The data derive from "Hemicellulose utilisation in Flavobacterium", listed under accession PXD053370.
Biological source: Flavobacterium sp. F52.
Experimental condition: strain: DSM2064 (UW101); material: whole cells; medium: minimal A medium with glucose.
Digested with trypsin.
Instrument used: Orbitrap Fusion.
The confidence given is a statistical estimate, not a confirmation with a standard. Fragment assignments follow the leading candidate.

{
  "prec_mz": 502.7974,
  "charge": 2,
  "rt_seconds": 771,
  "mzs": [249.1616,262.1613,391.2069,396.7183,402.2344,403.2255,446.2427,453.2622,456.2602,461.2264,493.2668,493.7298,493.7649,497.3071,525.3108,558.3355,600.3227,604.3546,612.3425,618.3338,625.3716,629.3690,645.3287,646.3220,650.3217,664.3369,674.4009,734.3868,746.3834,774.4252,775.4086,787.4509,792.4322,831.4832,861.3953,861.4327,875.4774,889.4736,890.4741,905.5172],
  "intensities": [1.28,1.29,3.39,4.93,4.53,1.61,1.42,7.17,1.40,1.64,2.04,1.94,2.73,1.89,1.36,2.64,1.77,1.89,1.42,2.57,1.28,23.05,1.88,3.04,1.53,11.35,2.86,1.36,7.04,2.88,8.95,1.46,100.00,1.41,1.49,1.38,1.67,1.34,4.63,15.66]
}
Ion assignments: y4+ at 402.23; y5+ +R at 558.34; y6+ +A at 629.37; y7+ +Y at 792.43; y7++ at 396.72; y8+ +I at 905.52; y8++ at 453.26; b7+ at 787.45; y6-NH3+ at 612.34; y7-H2O+ at 774.43; y7-NH3+ at 775.41; internal-YAR at 391.21
Top candidate: VIYARPSAK
Certainty: more likely than not
Also possible: VLYARPSAK, less likely
Measured neutral mass: 1003.580 Da